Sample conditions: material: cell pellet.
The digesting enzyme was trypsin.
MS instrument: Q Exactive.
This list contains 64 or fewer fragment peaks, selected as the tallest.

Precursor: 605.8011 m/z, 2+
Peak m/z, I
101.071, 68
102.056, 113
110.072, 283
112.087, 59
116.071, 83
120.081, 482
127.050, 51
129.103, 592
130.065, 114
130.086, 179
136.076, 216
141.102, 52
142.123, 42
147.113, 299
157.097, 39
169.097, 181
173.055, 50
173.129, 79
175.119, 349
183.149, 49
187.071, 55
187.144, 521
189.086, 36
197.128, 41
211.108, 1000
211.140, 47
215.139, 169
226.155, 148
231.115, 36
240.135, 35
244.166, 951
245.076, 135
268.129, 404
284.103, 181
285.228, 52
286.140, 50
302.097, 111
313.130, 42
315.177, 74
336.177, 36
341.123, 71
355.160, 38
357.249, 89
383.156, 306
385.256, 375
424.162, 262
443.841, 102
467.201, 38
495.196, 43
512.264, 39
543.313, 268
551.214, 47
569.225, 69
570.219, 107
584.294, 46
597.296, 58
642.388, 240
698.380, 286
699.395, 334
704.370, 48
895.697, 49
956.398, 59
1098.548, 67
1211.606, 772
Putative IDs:
  LN[Ammonia-loss]GDEGVGELPK | 75%
  other | 25%
Annotation:
ion	m/z
b(2)	211.108
y(2)	244.166
y(1)-H2O	129.103
b(3)	268.129
b(4)	383.156
y(1)	147.113
y(5)	543.313
y(6)	642.388
y(1)-NH3	130.086
y(2)-H2O	226.155
imm(E)	102.056
GDE internal	302.097
y(3)	357.249
b(6)	569.225
EGV internal	286.140
b(6)-H2O	551.214
a(4)	355.160
a(3)	240.135